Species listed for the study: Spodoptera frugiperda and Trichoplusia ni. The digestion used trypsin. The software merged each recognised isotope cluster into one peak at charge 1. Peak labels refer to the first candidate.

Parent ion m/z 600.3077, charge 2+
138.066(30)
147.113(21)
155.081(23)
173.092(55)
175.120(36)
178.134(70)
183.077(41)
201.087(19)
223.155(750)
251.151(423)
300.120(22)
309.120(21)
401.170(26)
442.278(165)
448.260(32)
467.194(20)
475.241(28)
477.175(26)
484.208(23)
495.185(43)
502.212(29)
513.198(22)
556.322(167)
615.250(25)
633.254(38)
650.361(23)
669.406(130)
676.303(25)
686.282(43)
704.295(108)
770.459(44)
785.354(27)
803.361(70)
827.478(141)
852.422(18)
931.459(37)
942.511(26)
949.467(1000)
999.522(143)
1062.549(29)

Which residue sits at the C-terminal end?
Residue: lysine (K).

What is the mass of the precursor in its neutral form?
The m/z less the proton mass (1.00728), all multiplied by 2, is 1198.601 Da.

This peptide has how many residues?
Peptide length = 11 residues.

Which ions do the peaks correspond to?
147.11 y1 +K, 448.26 y4 +MAV, 650.36 y6 +TT, 852.42 y8 +SD, 949.47 y9 +P, 475.24 y9++, 1062.55 y10 +I, 251.15 b2 +HI, 931.46 y9-H2O, 223.16 a2, 300.12 internal-PSD, 401.17 internal-PSDT, 502.21 internal-PSDTT, 633.25 internal-PSDTTM

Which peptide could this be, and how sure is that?
1. HIPSDTTMAVK, 95%
Probably co-isolated: EAGDGTINPAVR, charge 2, m/z 600.30; its peaks: 175.12 y1, 201.09 b2, 442.28 y4, 556.32 y5, 669.41 y6, 770.46 y7, 827.48 y8, 999.52 y10